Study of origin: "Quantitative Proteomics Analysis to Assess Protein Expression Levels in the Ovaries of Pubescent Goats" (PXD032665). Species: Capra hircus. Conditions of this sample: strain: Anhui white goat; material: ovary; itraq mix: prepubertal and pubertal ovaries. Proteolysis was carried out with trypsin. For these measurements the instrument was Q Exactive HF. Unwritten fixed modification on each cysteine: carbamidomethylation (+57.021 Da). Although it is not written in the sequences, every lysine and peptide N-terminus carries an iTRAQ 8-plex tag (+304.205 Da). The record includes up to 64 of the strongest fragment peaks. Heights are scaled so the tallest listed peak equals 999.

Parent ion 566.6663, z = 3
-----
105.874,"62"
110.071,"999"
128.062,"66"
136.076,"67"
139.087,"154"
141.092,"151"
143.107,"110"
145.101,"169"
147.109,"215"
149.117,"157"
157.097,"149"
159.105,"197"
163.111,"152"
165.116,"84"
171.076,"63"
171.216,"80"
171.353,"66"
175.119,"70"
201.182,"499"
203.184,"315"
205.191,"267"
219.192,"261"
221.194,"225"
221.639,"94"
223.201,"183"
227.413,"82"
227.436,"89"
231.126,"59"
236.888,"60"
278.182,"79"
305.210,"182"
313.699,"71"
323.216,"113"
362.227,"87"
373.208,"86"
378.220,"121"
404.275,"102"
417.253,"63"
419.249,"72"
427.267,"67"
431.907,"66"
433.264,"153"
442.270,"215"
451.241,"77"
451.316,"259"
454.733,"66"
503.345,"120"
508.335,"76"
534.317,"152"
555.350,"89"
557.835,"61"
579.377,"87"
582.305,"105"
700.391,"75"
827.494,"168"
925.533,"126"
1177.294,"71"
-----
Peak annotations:
451.316,y1
579.377,y2
442.270,b1
221.639,b1++
555.350,b2
278.182,b2++
313.699,b3++
378.220,b4++
110.071,immonium H
305.210,tag ion
Best candidate: HLAELNHQK [95%]
Modified residues: only the fixed ones | Theoretical neutral mass: 1696.9834 Da | Backbone bonds with an ion: 6 of 8 | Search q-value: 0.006 | Stretches of unproven order: L5-H7